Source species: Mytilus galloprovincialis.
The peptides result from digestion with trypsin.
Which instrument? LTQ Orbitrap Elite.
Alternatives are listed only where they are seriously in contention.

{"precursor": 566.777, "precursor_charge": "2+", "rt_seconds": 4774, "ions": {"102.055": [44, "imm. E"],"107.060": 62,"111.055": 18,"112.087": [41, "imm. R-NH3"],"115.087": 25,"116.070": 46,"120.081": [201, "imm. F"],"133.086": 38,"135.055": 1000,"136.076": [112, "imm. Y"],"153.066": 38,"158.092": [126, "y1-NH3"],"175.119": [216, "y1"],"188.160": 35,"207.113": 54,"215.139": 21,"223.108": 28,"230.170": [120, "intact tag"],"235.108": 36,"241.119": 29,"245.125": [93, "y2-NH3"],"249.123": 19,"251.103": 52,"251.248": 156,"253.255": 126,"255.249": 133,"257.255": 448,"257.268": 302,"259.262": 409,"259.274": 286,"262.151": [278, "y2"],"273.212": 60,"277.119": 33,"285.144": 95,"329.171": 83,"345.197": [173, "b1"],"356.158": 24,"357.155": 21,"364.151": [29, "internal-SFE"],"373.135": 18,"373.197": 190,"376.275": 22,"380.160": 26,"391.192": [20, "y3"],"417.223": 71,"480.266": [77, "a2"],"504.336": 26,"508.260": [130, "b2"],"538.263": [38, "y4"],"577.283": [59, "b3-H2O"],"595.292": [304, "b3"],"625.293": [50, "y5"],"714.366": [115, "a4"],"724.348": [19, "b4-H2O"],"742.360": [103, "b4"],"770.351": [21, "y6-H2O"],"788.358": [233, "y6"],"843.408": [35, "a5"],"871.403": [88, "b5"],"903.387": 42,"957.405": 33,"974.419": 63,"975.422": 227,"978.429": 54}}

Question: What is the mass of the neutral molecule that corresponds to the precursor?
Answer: First m/z − 1.00728, then × 2: 1131.539 Da.

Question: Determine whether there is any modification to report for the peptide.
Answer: Yes, it has a TMT 6/10/11-plex tag on the N-terminus.

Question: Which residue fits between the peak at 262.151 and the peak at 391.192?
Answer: Subtraction gives 129.041, which matches the residue mass of glutamate (E) (129.043).

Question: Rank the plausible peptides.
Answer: (tmt)-DYSFESR, probability 99%

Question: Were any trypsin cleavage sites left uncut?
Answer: No missed sites.

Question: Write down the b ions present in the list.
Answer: b1, b2, b3, b4 and b5.

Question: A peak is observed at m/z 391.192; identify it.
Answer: For m/z 391.192, the assignment is y3: the last 3 residues (ESR), charge 1+.

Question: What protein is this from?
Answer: Vitellinogen open beta-sheet domain-containing protein (MGAL_10B011716, A0A8B6HL13), residues 427 to 433; number of other genes with the same peptide: 2.